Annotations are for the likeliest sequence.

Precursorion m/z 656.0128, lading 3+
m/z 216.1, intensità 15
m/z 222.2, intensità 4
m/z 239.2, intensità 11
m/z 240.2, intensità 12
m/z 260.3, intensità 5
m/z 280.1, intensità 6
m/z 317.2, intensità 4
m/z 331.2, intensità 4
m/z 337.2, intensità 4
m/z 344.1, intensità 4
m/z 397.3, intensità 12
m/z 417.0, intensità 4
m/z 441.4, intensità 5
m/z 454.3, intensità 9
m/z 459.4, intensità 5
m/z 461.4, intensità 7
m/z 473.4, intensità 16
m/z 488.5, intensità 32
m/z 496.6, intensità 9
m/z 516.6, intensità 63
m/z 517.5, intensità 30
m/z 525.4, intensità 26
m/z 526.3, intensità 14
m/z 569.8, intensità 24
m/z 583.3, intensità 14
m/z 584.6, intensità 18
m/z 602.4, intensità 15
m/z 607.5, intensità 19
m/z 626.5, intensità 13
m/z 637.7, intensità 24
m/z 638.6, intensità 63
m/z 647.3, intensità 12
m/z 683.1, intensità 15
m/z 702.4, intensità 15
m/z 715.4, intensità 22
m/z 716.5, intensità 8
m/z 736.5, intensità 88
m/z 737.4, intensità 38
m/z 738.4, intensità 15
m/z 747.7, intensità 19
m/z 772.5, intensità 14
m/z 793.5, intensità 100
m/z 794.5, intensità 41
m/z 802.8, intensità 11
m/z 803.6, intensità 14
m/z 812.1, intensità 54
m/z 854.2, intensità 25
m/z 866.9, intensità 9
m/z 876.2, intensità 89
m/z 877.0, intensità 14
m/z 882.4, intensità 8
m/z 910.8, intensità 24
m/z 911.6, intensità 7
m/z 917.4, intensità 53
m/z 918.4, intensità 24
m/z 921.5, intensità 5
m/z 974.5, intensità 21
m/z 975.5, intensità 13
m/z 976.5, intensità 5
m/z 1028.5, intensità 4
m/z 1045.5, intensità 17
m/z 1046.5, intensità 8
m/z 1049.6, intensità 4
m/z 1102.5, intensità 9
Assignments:
- 216.1: b2
- 260.3: y2
- 344.1: b3
- 397.3: y6(2+)
- 454.3: y3
- 459.4: b8(2+)
- 461.4: y7(2+)
- 473.4: b4
- 525.4: y8(2+)
- 569.8: b14(3+)
- 583.3: y4
- 584.6: y14(3+)
- 602.4: b5
- 607.5: b15(3+)
- 626.5: y10(2+)
- 683.1: y11(2+)
- 715.4: b6
- 716.5: b6 iso1
- 747.7: y12(2+)
- 793.5: y6
- 794.5: y6 iso1
- 812.1: y13(2+)
- 854.2: b14(2+)
- 876.2: y14(2+)
- 910.8: b15(2+)
- 917.4: b8
- 918.4: b8 iso1
- 921.5: y7
- 1028.5: b9-NH3
- 1045.5: b9
- 1046.5: b9 iso1
- 1049.6: y8
Assignment: SQKEEISDQKPIEH[Carbamidomethyl]IK - tentative; else SQKEEISDQKPIE[Carbamidomethyl]HIK - doubtful; else SQKEEISDQK[Carbamidomethyl]PIEHIK - doubtful
Observed mass: 1965.017 Da

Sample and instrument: The biological source of the sample is Saccharomyces cerevisiae. Peptides were produced with trypsin as the protease. Source instrument: Orbitrap Fusion. The fragment scans are low resolution (about ±0.5 m/z).